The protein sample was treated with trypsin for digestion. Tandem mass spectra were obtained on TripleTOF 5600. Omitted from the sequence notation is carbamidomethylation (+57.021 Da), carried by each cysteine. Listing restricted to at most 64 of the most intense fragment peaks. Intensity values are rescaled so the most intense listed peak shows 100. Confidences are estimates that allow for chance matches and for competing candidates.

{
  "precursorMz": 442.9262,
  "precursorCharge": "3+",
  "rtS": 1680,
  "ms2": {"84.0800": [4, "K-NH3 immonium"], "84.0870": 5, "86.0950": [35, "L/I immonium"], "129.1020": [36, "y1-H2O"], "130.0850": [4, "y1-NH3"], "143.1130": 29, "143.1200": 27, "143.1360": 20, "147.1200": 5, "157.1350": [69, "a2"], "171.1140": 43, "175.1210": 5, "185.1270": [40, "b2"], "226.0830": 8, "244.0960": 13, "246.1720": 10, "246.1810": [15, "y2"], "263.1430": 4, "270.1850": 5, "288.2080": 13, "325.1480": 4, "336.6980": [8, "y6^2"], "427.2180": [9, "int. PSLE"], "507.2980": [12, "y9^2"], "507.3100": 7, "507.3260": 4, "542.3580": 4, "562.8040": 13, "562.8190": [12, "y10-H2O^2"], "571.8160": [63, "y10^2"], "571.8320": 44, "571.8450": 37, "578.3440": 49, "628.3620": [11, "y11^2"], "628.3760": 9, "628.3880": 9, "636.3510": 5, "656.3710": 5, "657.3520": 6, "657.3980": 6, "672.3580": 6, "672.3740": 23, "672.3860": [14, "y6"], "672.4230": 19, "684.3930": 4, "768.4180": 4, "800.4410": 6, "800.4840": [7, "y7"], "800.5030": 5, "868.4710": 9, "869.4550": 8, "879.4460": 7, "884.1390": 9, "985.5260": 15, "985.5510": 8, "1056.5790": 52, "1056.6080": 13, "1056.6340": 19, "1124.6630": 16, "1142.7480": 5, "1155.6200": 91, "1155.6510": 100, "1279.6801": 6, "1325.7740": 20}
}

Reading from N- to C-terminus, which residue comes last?
K (lysine).

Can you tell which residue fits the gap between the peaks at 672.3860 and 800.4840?
gap=128.0980; residue=lysine (K); residue mass=128.0950

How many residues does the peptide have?
Number of residues: 12.

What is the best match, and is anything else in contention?
ALENVKPSLEVK
Confidence: confident, 99%

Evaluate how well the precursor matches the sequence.
theoretical_mz=442.9258; error=+1.0 ppm.